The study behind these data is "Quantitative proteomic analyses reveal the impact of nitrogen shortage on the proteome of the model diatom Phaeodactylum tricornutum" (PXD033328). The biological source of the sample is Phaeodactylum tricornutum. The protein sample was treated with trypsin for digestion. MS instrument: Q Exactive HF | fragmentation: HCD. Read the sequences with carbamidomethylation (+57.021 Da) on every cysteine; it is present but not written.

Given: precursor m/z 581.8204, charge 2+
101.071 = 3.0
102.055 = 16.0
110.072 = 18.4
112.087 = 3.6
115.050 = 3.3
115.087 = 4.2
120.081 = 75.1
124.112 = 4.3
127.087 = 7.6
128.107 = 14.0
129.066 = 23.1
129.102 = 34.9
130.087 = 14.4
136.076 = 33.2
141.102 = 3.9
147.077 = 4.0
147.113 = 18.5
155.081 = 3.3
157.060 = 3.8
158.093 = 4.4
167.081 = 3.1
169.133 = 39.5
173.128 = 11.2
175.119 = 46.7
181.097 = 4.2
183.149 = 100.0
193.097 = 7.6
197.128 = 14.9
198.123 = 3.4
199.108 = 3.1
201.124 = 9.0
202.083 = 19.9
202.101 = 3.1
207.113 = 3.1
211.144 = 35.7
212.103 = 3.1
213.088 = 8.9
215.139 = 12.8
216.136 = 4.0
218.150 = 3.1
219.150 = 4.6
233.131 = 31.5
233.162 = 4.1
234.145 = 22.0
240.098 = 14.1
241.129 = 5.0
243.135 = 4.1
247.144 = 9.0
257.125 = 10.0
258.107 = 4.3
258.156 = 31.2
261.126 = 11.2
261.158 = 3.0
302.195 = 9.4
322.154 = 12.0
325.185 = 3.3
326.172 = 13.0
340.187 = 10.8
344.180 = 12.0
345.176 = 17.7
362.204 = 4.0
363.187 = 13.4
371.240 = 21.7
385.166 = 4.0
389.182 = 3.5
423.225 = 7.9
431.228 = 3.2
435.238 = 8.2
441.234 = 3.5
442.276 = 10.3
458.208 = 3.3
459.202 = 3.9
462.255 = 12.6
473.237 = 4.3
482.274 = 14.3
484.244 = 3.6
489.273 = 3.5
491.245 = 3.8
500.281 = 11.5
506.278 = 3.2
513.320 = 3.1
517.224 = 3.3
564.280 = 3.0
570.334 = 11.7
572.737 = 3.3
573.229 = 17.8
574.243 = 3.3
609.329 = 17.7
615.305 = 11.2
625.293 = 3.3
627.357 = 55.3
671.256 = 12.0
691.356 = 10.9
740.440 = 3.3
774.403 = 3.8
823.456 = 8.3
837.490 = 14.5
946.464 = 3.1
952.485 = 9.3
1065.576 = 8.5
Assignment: PLETIFVESK (99%)
Modifications: none; Calculated mass: 1161.6281 Da; Precursor error: -1.6 ppm; Explained intensity: 37%; Backbone bonds with an ion: 9 of 9; Order not fixed by the main ion series: none
Ions assigned:
102.055	immonium E
120.081	immonium F
129.102	y1-H2O
130.087	y1-NH3
147.113	y1
183.149	a2
211.144	b2
216.136	y2-H2O
234.145	y2
326.172	internal LET-H2O
340.187	b3
344.180	internal LET
345.176	y3-H2O
362.204	internal TIF
363.187	y3
423.225	b4-H2O
441.234	b4
462.255	y4
489.273	internal IFVE
609.329	y5
823.456	y7
1065.576	y9